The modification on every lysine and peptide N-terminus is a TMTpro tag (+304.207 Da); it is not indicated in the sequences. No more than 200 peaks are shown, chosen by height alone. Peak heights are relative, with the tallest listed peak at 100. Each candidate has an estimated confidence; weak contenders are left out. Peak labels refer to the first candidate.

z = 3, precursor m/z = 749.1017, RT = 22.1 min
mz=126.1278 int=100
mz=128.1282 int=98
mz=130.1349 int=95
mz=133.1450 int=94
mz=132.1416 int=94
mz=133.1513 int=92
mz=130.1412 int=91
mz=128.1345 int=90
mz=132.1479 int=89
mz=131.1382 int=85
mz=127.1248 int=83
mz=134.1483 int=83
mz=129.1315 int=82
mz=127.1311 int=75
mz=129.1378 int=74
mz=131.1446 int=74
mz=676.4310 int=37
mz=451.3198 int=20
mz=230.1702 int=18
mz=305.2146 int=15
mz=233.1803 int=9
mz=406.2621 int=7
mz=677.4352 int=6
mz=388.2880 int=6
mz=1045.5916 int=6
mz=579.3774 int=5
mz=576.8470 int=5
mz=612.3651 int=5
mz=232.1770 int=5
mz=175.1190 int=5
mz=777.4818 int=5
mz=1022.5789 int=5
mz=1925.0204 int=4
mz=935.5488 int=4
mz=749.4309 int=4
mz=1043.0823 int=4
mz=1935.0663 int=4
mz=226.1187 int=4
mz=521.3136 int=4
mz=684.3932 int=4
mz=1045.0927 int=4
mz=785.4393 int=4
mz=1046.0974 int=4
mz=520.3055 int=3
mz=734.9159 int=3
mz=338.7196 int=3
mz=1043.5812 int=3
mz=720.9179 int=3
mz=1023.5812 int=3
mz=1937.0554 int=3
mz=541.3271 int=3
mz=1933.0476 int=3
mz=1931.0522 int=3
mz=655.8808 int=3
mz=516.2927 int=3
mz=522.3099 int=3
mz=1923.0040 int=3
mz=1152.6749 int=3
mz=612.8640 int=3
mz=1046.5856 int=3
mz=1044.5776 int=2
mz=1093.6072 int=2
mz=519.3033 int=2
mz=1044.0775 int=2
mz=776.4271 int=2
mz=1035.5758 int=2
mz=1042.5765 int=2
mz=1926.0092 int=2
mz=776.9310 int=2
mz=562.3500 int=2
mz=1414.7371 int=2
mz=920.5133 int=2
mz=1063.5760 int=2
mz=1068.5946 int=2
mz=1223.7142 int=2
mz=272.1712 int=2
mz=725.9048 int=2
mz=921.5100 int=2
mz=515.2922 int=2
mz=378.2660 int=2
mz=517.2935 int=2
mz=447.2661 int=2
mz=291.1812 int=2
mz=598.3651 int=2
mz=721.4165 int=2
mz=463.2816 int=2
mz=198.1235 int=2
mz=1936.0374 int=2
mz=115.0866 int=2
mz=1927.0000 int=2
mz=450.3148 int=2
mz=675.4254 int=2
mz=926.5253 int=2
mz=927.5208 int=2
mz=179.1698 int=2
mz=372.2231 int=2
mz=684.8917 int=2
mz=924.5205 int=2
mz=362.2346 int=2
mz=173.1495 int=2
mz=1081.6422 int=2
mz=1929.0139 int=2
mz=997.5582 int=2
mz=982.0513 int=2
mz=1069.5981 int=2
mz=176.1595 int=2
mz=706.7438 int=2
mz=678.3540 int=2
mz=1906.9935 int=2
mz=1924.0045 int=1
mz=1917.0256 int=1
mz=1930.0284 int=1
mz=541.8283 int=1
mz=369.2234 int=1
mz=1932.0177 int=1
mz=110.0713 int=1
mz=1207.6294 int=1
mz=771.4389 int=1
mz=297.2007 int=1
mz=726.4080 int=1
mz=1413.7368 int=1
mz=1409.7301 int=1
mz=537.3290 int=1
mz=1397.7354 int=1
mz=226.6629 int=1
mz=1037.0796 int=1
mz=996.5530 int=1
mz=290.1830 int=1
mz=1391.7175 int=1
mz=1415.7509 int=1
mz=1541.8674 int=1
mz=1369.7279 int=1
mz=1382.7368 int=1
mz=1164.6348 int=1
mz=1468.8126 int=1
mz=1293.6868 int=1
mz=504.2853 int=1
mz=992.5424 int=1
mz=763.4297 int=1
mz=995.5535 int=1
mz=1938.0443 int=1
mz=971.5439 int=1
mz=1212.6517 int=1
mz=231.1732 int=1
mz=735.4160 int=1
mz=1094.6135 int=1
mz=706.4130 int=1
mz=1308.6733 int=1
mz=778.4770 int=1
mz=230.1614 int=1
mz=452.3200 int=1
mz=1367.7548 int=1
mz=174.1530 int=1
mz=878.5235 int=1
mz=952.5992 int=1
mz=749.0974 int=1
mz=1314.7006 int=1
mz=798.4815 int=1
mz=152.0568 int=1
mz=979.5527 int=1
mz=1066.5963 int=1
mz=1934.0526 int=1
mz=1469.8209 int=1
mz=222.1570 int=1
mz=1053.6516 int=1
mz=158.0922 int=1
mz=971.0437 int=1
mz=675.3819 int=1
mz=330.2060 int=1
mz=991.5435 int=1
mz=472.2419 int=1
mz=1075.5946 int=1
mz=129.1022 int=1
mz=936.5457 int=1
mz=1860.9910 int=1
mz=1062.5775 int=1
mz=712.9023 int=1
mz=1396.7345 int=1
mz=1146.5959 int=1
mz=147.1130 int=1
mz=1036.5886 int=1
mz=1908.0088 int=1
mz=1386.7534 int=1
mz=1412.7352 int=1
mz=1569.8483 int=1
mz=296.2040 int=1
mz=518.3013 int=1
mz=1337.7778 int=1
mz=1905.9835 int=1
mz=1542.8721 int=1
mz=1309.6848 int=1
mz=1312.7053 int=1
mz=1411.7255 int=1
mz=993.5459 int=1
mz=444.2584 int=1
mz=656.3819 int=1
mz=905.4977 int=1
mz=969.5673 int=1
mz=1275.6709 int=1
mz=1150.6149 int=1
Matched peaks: reporter ion at 126.1278, reporter ion at 127.1248, reporter ion at 127.1311, reporter ion at 128.1282, reporter ion at 128.1345, reporter ion at 129.1315, reporter ion at 129.1378, reporter ion at 130.1349, reporter ion at 130.1412, reporter ion at 131.1382, reporter ion at 131.1446, reporter ion at 132.1416, reporter ion at 132.1479, reporter ion at 133.1450, reporter ion at 133.1513, reporter ion at 134.1483, internal-PQ-CO at 198.1235, internal-PQ at 226.1187, whole tag at 305.2146, y3-NH3²⁺ at 330.2060, y3²⁺ at 338.7196, a1 at 378.2660, b1 at 406.2621, y1 at 451.3198, y1 M+1 at 452.3200, b2 at 463.2816, b3 at 520.3055, b5²⁺ at 541.3271, b5²⁺ M+1 at 541.8283, y2-NH3 at 562.3500, b6²⁺ at 576.8470, y2 at 579.3774, b7²⁺ at 612.3651, b7²⁺ M+1 at 612.8640, b8²⁺ at 655.8808, b8²⁺ M+1 at 656.3819, b9-H2O²⁺ at 675.3819, y3 at 676.4310, y3 M+1 at 677.4352, b9²⁺ at 684.3932, b9²⁺ M+1 at 684.8917, b10-H2O²⁺ at 725.9048, b10-H2O²⁺ M+1 at 726.4080, b10²⁺ at 734.9159, b10²⁺ M+1 at 735.4160, b11-H2O²⁺ at 776.4271, b11-H2O²⁺ M+1 at 776.9310, y4 at 777.4818, b11²⁺ at 785.4393, y5 at 878.5235, y13²⁺ at 920.5133, y6 at 935.5488, y6 M+1 at 936.5457, b4 at 952.5992, y7 at 1022.5789, y7 M+1 at 1023.5812, a5 at 1053.6516, y8-H2O at 1075.5946, b5 at 1081.6422, y8 at 1093.6072, y8 M+1 at 1094.6135, b6 at 1152.6749, b7 at 1223.7142, y10-H2O at 1275.6709, y10 at 1293.6868, b10 at 1468.8126, b10 M+1 at 1469.8209
Best match: TGGKEAASGTTPQK
Certainty: high
Modifications: only the fixed ones; Monoisotopic mass: 2244.2895 Da; Intensity explained: 86%; Source protein: Treacle protein (TCOF1, Q13428); Location: 1260-1273; Protein's organism: Homo sapiens; Neutral mass: 2244.283 Da

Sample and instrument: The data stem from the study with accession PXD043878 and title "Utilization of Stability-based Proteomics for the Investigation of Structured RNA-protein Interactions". Organism(s): Homo sapiens. Experimental condition: strain: LNCaP; material: nuclear lysate. The digest was prepared with trypsin. Spectra were acquired by HCD fragmentation; the instrument was Orbitrap Exploris 480.